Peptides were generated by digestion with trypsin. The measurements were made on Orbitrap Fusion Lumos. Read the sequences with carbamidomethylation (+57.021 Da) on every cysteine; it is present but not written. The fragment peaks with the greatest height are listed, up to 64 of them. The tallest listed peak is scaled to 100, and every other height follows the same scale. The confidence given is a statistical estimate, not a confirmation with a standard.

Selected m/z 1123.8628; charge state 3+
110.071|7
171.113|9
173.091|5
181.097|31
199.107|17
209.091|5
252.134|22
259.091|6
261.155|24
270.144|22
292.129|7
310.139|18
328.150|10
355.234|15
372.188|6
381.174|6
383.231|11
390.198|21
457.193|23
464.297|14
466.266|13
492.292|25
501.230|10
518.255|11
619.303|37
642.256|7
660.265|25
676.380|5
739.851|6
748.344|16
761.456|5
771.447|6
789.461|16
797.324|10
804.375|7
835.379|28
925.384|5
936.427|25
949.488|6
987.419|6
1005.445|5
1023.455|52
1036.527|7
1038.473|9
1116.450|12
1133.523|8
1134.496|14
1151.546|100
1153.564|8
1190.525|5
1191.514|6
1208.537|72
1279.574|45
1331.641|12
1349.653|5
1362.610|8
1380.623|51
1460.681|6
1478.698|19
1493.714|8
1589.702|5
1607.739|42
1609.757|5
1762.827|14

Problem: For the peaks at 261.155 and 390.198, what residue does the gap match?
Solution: The interval measures 129.043 and matches glutamate (E), residue mass 129.043.

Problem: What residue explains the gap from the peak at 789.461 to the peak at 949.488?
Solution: The separation is 160.027, consistent with cysteine (C) with carbamidomethylation at residue mass 160.031.

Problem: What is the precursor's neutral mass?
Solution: From (m/z − 1.00728) × 3 we get 3368.567 Da.

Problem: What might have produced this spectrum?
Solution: LLQHPSICSDPTEEPTALTAGQSTSETQEGGK (99%)

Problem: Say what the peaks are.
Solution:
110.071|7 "imm. H"
171.113|9 "internal PT-CO"
173.091|5 "internal TA"
181.097|31 "internal PT-H2O"
199.107|17 "internal PT"
209.091|5 "?"
252.134|22 "internal PTA-H2O"
259.091|6 "internal EE"
261.155|24 "y3"
270.144|22 "internal PTA"
292.129|7 "?"
310.139|18 "internal PTE-H2O"
328.150|10 "internal PTE"
355.234|15 "b3"
372.188|6 "y4-H2O"
381.174|6 "?"
383.231|11 "internal PTAL"
390.198|21 "y4"
457.193|23 "internal PTEE"
464.297|14 "a4"
466.266|13 "?"
492.292|25 "b4"
501.230|10 "y5-NH3"
518.255|11 "y5"
619.303|37 "y6"
642.256|7 "?"
660.265|25 "internal PSICSD"
676.380|5 "b6"
739.851|6 "b13^2"
748.344|16 "y7"
761.456|5 "?"
771.447|6 "b7-H2O"
789.461|16 "b7"
797.324|10 "?"
804.375|7 "b14^2"
835.379|28 "y8"
925.384|5 "?"
936.427|25 "y9"
949.488|6 "b8"
987.419|6 "?"
1005.445|5 "y10-H2O"
1023.455|52 "y10"
1036.527|7 "b9"
1038.473|9 "?"
1116.450|12 "?"
1133.523|8 "?"
1134.496|14 "y11-NH3"
1151.546|100 "b10"
1153.564|8 "?"
1190.525|5 "y12-H2O"
1191.514|6 "y12-NH3"
1208.537|72 "y12"
1279.574|45 "y13"
1331.641|12 "b12-H2O"
1349.653|5 "b12"
1362.610|8 "y14-H2O"
1380.623|51 "y14"
1460.681|6 "b13-H2O"
1478.698|19 "b13"
1493.714|8 "y15"
1589.702|5 "?"
1607.739|42 "b14"
1609.757|5 "?"
1762.827|14 "y18"

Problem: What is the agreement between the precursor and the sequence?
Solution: The calculated m/z comes out at 1123.8632, for an error of -0.4 ppm.

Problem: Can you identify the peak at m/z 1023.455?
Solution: m/z 1023.455 represents y10, namely the last 10 residues (STSETQEGGK), charge 1+.

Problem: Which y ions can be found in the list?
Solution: y3, y4, y5, y6, y7, y8, y9, y10, y12, y13, y14, y15 and y18.

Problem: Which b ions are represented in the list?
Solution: b3, b4, b6, b7, b8, b9, b10, b12, b13 and b14.